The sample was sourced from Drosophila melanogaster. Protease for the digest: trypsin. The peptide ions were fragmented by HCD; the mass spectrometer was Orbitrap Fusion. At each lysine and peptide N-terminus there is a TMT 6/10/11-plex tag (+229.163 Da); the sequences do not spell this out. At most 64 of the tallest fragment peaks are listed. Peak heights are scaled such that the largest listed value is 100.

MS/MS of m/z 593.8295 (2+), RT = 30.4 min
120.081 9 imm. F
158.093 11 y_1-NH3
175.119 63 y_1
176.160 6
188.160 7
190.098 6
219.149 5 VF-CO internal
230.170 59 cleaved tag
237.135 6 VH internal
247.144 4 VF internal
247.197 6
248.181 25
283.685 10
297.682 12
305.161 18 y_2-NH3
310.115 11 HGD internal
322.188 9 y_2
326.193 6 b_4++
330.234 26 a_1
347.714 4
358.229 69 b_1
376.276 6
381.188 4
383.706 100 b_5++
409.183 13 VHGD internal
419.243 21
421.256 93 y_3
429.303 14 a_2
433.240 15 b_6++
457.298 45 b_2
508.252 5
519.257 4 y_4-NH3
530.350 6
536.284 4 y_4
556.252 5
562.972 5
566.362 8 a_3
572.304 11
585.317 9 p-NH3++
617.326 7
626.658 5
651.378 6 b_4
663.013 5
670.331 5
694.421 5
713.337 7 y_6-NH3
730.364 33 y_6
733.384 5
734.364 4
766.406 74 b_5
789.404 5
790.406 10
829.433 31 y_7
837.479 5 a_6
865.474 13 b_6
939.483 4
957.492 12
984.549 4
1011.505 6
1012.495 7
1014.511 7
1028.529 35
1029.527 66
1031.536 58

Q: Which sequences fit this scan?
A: QVHGDVFR
Match probability: 0.99
Could also be: n/a

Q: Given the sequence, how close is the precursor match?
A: Referenced to the computed m/z of 593.8301, the error is -1.1 ppm.

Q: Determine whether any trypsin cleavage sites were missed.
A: There are none.

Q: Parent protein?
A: Transmembrane 9 superfamily member (TM9SF3, Q9VRN1), residues 279 to 286.

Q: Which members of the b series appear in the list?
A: b1, b2, b4, b5 and b6.